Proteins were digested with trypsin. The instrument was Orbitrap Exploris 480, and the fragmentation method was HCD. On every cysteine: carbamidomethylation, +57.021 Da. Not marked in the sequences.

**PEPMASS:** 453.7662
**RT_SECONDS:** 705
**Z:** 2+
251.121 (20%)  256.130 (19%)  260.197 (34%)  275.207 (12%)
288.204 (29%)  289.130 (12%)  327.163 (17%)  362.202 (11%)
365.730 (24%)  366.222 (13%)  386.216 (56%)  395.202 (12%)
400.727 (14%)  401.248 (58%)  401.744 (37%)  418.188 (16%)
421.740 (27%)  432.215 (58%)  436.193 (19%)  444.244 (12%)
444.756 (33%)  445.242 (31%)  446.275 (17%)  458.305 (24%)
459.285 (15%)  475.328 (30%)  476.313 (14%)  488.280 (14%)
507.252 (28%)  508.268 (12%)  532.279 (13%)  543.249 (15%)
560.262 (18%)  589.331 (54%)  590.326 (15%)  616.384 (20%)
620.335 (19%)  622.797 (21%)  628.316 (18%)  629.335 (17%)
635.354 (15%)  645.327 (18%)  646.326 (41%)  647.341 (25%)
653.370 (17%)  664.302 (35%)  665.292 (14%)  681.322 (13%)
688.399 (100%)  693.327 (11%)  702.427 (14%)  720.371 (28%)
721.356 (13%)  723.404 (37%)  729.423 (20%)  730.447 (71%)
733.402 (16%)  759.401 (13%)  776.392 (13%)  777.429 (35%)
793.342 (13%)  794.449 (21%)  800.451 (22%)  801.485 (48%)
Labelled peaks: [(275.207, "y(2) +KK"), (475.328, "y(4) +IS"), (432.215, "b(4)"), (458.305, "y(4)-NH3"), (327.163, "b(3)-H2O"), (444.756, "p-H2O++")]
Peptide matches: {"EKSSISKK": "tentative, 40%", "something unlisted": "tentative, 60%"}
Observed mass: 905.518 Da